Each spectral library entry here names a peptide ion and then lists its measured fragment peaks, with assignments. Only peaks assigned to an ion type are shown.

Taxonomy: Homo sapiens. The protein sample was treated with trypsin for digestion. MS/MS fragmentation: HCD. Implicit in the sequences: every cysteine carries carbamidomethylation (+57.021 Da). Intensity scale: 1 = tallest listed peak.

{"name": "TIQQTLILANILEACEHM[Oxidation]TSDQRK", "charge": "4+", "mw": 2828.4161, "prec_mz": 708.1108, "mz": [101.07, 110.07, 129.10, 147.11, 157.13, 185.13, 186.09, 187.14, 199.18, 200.14, 215.14, 227.17, 228.13, 242.15, 243.13, 299.17, 325.19, 343.20, 431.27, 454.23, 456.28, 657.79, 667.38, 685.39, 689.79, 722.32, 745.30, 745.81, 754.31, 778.86, 780.45, 798.47, 810.86, 867.40, 924.42, 959.93, 984.48, 1016.47], "intensity": [0.234, 0.089, 0.195, 0.145, 0.162, 0.116, 0.167, 1.000, 0.173, 0.193, 0.338, 0.107, 0.108, 0.135, 0.099, 0.149, 0.120, 0.142, 0.430, 0.112, 0.122, 0.098, 0.179, 0.170, 0.221, 0.188, 0.117, 0.140, 0.321, 0.239, 0.113, 0.178, 0.655, 0.129, 0.163, 0.155, 0.150, 0.163], "label": ["Imm-Q", "Imm-H", "y1-H2O", "y1", "int(LA-CO)", "int(LA)", "int(AN)", "a2", "int(LI-CO)", "int(NI-CO)", "b2", "int(LI)", "int(NI)", "int(IQ)", "int(LE)", "int(LAN)", "b3-H2O", "b3", "y3", "b4-NH3", "int(QTLI)", "y11-CH4SO++", "b6-H2O", "b6", "y11++", "y12-CH4SO++", "y12-H2O++", "y12-H2O++ isotope", "y12++", "y13-CH4SO++", "b7-H2O", "b7", "y13++", "y14++", "y15++", "y16++", "y17-CH4SO++", "y17++"]}
Confidence: confident, 99%

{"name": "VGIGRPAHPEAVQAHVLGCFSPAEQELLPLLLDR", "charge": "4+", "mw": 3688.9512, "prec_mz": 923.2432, "mz": [110.07, 120.08, 169.10, 175.12, 240.10, 258.11, 298.14, 363.73, 403.23, 426.20, 516.31, 555.24, 596.36, 692.37, 726.45, 728.70, 729.04, 753.93, 760.91, 761.40, 788.45, 810.44, 827.75, 839.53, 870.43, 895.49, 913.45, 952.62, 975.50, 1049.04, 1081.66, 1083.54, 1092.55, 1176.60, 1209.72, 1241.13, 1506.83], "intensity": [0.084, 0.092, 0.060, 0.110, 0.048, 0.080, 0.128, 0.108, 0.055, 0.101, 0.072, 0.099, 0.039, 0.047, 1.000, 0.083, 0.126, 0.100, 0.071, 0.111, 0.148, 0.117, 0.084, 0.352, 0.089, 0.045, 0.202, 0.238, 0.052, 0.099, 0.177, 0.235, 0.293, 0.139, 0.119, 0.122, 0.048], "label": ["Imm-H", "Imm-F", "int(PA)", "y1", "int(EQ-H2O)", "int(EQ)", "int(PEA)", "y6++", "y3", "int(PAEQ)", "y4", "int(PAEQE)", "y10-H2O++", "b14++", "y6", "b21+++", "b21+++ isotope", "y13++", "b15++", "b15++ isotope", "b8", "b16++", "b24+++", "y7", "b25+++", "b18++", "b26+++", "y8", "b19++", "b20++", "y9", "b21-H2O++", "b21++", "b23++", "y10", "b24++", "y13"]}
Confidence: confident, 99%

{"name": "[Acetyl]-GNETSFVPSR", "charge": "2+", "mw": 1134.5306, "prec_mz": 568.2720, "mz": [120.08, 158.09, 175.12, 185.09, 196.07, 197.06, 214.08, 226.08, 244.09, 325.11, 326.10, 342.18, 343.12, 359.20, 444.17, 458.27, 513.19, 605.34, 692.37, 793.42, 904.45, 922.47], "intensity": [0.050, 0.066, 0.298, 0.069, 0.261, 0.128, 0.363, 0.077, 0.079, 0.064, 0.063, 0.198, 0.111, 1.000, 0.090, 0.359, 0.098, 0.460, 0.858, 0.661, 0.115, 0.303], "label": ["Imm-F", "y1-NH3", "y1", "int(PS)", "b2-H2O", "b2-NH3", "b2", "int(NE-H2O)", "int(NE)", "b3-H2O", "b3-NH3", "y3-NH3", "b3", "y3", "b4", "y4", "b5-H2O", "y5", "y6", "y7", "y8-H2O", "y8"]}
Confidence: confident, 99%

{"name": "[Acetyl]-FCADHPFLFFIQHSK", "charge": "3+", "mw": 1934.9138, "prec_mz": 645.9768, "mz": [110.07, 120.08, 129.10, 147.11, 162.09, 217.14, 225.10, 234.14, 245.13, 322.12, 324.13, 350.12, 371.20, 453.75, 459.19, 484.17, 499.26, 536.18, 612.34, 673.24, 759.42, 793.91, 873.92, 906.49, 917.37, 1019.56, 1030.44, 1166.65, 1177.52, 1263.69], "intensity": [0.478, 0.763, 0.112, 0.101, 1.000, 0.115, 0.090, 0.159, 0.119, 0.108, 0.214, 0.086, 0.295, 0.072, 0.091, 0.087, 0.128, 0.074, 0.195, 0.221, 0.258, 0.148, 0.190, 0.258, 0.111, 0.169, 0.142, 0.073, 0.108, 0.221], "label": ["Imm-H", "Imm-F", "y1-H2O", "y1", "a1", "int(PF-CO)", "int(HS)", "y2", "int(PF)", "a2", "int(ADH)", "b2", "y3", "y7++", "b7++", "int(CADH)", "y4", "b4", "y5", "b5", "y6", "y13++", "y14++", "y7", "b7", "y8", "b8", "y9", "b9", "y10"]}
Confidence: confident, 99%